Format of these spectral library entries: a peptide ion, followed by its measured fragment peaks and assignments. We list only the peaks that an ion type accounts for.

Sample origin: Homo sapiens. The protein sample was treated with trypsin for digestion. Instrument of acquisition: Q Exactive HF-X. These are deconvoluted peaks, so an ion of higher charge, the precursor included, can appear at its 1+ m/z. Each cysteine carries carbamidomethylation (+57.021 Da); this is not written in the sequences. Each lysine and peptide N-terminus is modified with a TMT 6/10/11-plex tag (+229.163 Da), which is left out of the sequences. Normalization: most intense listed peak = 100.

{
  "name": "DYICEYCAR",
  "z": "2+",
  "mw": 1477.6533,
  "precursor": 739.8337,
  "peakList": [[230.171, 100, "tag ion"], [175.120, 58, "y1"], [345.198, 42, "b1"], [136.076, 33, "imm. Y"], [621.346, 29, "b3"], [508.262, 29, "b2"], [133.043, 26, "imm. C(cam)"], [569.252, 20, "y4"], [158.093, 15, "y1-NH3"], [246.157, 14, "y2"], [480.267, 12, "a2"], [102.055, 11, "imm. E"], [910.421, 11, "b5"], [389.162, 10, "y3-NH3"], [229.130, 10, "y2-NH3"], [112.087, 9, "imm. R-NH3"], [453.145, 8, "internal-CEY"], [781.378, 7, "b4"], [593.352, 6, "a3"], [858.325, 4, "y6"]]
}
Confidence: 99%

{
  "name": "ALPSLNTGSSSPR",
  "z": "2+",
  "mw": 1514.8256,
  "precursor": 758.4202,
  "peakList": [[301.208, 100, "b1"], [1515.837, 83, "prec"], [230.171, 80, "tag ion"], [1102.552, 65, "y11"], [414.292, 50, "b2"], [273.213, 32, "a1"], [255.146, 27, "y2-NH3"], [386.298, 24, "a2"], [175.119, 15, "y1"], [272.173, 12, "y2"], [1215.636, 12, "y12"], [598.378, 8, "b4"], [711.463, 7, "b5"], [112.087, 6, "imm. R-NH3"], [825.505, 6, "b6"], [1005.499, 6, "y10"], [805.383, 5, "y8"], [1085.530, 5, "y11-NH3"], [590.291, 4, "y6"], [158.093, 4, "y1-NH3"], [926.555, 4, "b7"], [918.467, 4, "y9"], [185.093, 4, "internal-PS"], [691.340, 4, "y7"], [1084.540, 4, "y11-H2O"], [342.178, 4, "y3-NH3"], [412.220, 3, "internal-PSLN"], [216.098, 3, "internal-NT"], [683.467, 3, "a5"], [359.205, 2, "y3"], [788.356, 2, "y8-NH3"]]
}
Confidence: 99%

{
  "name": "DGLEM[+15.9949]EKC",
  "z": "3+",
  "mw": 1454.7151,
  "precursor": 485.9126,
  "peakList": [[230.171, 100, "tag ion"], [515.304, 54, "b3"], [402.220, 45, "b2"], [644.347, 39, "b4"], [179.049, 25, "y1"], [536.308, 22, "y2"], [102.055, 21, "imm. E"], [616.352, 13, "a4"], [133.043, 11, "imm. C(cam)"], [665.351, 10, "y3"], [345.198, 10, "b1"], [647.340, 9, "y3-H2O"], [374.225, 6, "a2"], [1213.685, 5, "b7-CH4SO"], [856.428, 4, "b6-CH4SO"], [727.384, 3, "b5-CH4SO"]]
}
Confidence: 99%